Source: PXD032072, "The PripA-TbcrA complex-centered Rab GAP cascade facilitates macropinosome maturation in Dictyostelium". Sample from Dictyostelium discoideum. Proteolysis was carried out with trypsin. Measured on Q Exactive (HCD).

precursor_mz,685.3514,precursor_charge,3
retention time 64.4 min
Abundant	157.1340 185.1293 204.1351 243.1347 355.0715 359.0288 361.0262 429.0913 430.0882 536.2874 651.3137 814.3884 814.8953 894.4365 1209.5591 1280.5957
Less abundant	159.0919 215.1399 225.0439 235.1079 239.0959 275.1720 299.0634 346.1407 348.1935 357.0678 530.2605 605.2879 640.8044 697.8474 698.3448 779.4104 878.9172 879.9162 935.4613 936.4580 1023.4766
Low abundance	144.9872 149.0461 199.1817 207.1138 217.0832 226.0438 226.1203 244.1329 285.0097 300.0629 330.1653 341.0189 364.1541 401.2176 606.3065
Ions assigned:
204.1351,y2
275.1720,y3
536.2874,y6
651.3137,y7
779.4104,y8
894.4365,y9
1023.4766,y10
1209.5591,y11
605.2879,y11^2
1280.5957,y12
640.8044,y12^2
814.3884,y15^2
878.9172,y16^2
935.4613,y17^2
185.1293,b2
157.1340,a2
207.1138,int. SF-CO
215.1399,int. IE-CO
217.0832,int. ES
235.1079,int. SF
243.1347,int. IE
244.1329,int. DK
330.1653,int. IES
346.1407,int. ESF-H2O
348.1935,int. SFL
364.1541,int. ESF
159.0919,imm. W
814.8953,y15^2+i
Interpretation: AIIESFLAWEDKN(+0.98)GGFAGK
Certainty: 0.99
Formula: C95H140N22O29
Theoretical neutral mass: 2053.0157 Da
Share of listed intensity explained: 60%
Bonds covered: 12 of 18
From protein: Glutathione S-transferase domain-containing protein (efa1G, B0G141)
Species: Dictyostelium discoideum
Residues the ladder does not order: A1-I2, S5-L7, G14-F16, G18-K19